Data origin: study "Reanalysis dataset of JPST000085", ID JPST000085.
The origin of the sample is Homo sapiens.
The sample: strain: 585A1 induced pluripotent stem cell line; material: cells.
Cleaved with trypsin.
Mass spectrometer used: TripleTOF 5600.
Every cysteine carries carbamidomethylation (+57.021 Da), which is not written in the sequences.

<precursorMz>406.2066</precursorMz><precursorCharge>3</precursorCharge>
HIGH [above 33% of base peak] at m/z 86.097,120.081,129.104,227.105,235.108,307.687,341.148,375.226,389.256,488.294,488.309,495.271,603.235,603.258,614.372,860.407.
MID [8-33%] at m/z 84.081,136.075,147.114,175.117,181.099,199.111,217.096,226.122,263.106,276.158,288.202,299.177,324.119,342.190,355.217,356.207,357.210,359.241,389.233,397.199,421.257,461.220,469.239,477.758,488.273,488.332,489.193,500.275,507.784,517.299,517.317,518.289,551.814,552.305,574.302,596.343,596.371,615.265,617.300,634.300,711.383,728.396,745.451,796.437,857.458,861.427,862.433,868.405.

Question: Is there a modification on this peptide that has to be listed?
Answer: No.

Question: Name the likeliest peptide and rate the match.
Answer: FDPENPQTLR 99%

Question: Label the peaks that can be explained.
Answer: 175.12 = y1 +R | 288.20 = y2 +L | 389.26 = y3 +T | 517.32 = y4 +Q | 614.37 = y5 +P | 307.69 = y5++ | 728.40 = y6 +N | 857.46 = y7 +E | 477.76 = y8++ +P | 263.11 = b2 +FD | 489.19 = b4 +PE | 603.24 = b5 +N | 500.28 = y4-NH3 | 596.34 = y5-H2O | 299.18 = y5-NH3++ | 711.38 = y6-NH3 | 469.24 = y8-NH3++ | 235.11 = a2 | 341.15 = internal-PEN | 86.10 = immonium L/I | 120.08 = immonium F

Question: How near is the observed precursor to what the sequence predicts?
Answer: Against the calculated m/z of 406.2034, the error is +7.9 ppm.

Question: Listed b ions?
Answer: b2, b4 and b5.

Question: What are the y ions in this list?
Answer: y1, y2, y3, y4, y5, y6, y7 and y8.

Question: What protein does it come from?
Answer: RNA-binding protein with multiple splicing 2 (RBPMS2, Q6ZRY4), residues 93 to 102.